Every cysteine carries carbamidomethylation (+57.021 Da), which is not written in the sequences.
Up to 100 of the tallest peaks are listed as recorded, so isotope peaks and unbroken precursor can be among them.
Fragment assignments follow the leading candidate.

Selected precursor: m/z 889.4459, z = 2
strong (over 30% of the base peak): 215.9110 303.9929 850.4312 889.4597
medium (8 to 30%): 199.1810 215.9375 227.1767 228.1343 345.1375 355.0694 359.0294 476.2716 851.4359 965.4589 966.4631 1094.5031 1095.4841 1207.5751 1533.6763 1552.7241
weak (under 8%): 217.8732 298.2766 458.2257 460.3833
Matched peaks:
476.27 → y4
850.43 → y7 +PNY
965.46 → y8 +D
1094.50 → y9 +E
1207.58 → y10 +L
227.18 → b2 +LL
199.18 → a2
458.23 → internal LSEQ
851.44 → y7+i
966.46 → y8+i
Assignment: LLSEQLEDPNYTLDK
How sure: 0.90
Mass error: -0.5 ppm | Bond coverage: 6 of 14 | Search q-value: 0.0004 | Neutral mass: 1776.877 Da | Order not fixed by the main ion series: S3-Q5, P9-Y11, T12-K15

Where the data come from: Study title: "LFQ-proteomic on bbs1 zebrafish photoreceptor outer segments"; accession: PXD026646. Sample origin: Danio rerio. Conditions of this sample: material: photoreceptor outer segments (retina); genotype: bbs1 knockout; time: adult, 5 months; extract: sucrose gradient enriched outer segments. enzyme=trypsin. Recorded with HCD fragmentation (instrument: Q Exactive HF).